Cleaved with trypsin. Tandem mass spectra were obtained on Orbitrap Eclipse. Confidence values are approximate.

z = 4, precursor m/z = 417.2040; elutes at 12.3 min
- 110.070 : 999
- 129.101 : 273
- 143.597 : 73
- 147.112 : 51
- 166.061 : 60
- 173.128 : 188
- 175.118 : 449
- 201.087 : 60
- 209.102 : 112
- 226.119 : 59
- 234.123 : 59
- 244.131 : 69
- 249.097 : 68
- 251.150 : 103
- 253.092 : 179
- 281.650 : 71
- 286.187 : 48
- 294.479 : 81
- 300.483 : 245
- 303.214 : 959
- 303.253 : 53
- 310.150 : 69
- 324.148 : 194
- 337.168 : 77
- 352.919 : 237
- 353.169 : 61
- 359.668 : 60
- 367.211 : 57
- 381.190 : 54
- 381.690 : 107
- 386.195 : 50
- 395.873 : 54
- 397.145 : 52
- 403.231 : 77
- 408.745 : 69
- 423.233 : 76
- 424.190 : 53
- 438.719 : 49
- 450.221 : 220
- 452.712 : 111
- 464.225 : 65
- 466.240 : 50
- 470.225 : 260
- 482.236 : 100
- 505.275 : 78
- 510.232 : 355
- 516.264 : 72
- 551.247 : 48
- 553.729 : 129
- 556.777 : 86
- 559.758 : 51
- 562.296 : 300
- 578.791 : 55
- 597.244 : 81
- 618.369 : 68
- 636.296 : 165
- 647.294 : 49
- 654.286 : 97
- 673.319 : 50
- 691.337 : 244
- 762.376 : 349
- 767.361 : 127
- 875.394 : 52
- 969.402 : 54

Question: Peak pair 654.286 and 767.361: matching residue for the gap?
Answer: Between the peaks lies a gap of 113.075, matching leucine or isoleucine (L/I), for which the residue mass is 113.084.

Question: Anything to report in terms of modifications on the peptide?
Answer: No modifications to list.

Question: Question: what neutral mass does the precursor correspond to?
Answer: 1664.787 Da = 4 × (m/z − 1.00728).

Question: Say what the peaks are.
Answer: 175.118: y1 +R; 303.214: y2 +K; 505.275: y4 +SD; 562.296: y5 +G; 281.650: y5(2+); 691.337: y6 +E; 762.376: y7 +A; 381.690: y7(2+); 450.221: y8(2+) +H; 300.483: y8(3+); 578.791: y11(2+) +SGL; 386.195: y11(3+); 636.296: y12(2+) +D; 470.225: y13(3+) +H; 352.919: y13(4+); 381.190: y14(4+) +L; 510.232: b5; 654.286: b7 +SG; 767.361: b8 +L; 452.712: b9(2+) +H; 286.187: y2-NH3; 143.597: y2-NH3(2+); 244.131: y4-H2O(2+); 673.319: y6-H2O; 337.168: y6-H2O(2+); 482.236: a5; 201.087: int. AE; 209.102: int. HA; 251.150: int. LH; 253.092: int. HD; 397.145: int. HDSG; 110.070: Imm-H; 353.169: y13(4+) isotope

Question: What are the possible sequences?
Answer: GSLHDSGLHAEGSDKR - high